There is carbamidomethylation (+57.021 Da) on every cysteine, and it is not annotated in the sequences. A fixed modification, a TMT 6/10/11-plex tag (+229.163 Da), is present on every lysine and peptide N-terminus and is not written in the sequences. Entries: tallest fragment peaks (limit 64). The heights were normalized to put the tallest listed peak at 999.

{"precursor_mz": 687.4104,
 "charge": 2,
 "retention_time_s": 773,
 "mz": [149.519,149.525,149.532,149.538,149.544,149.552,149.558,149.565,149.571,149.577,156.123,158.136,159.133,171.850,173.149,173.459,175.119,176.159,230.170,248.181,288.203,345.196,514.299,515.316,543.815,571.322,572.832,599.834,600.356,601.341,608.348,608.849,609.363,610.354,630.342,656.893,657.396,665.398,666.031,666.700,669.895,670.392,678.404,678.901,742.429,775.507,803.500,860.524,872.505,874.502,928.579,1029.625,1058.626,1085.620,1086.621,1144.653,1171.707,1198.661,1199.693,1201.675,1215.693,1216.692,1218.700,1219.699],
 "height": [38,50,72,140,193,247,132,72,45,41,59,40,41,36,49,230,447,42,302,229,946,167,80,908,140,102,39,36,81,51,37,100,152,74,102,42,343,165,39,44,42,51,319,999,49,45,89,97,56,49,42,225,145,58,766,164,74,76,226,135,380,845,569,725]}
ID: DTKGPEIR (prob. 98%)
Mods: only the fixed ones; Elemental formula: C54[13C]8H106N14[15N]2O18; Monoisotopic mass: 1372.8080 Da; Error: -1.3 ppm; Bond coverage: 6 of 7; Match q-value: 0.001; Precursor neutral mass: 1372.806 Da; Peptide ends: one end was not made by the enzyme
Annotation: {"175.12": "y1", "230.17": "cleaved tag", "288.20": "y2", "345.20": "b1", "514.30": "y4", "515.32": "y7^2", "543.82": "b6^2", "571.32": "y5", "600.36": "b7^2", "678.40": "parent-H2O^2", "678.90": "parent-NH3^2", "775.51": "a3", "803.50": "b3", "860.52": "b4", "928.58": "y6", "1029.63": "y7", "1058.63": "a6", "1086.62": "b6", "1171.71": "a7", "1199.69": "b7"}

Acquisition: This sample is of Homo sapiens origin. Sample details: material: sperm from semen; clinical group: normal. The digest was prepared with trypsin. Recorded with HCD fragmentation (instrument: Orbitrap Fusion).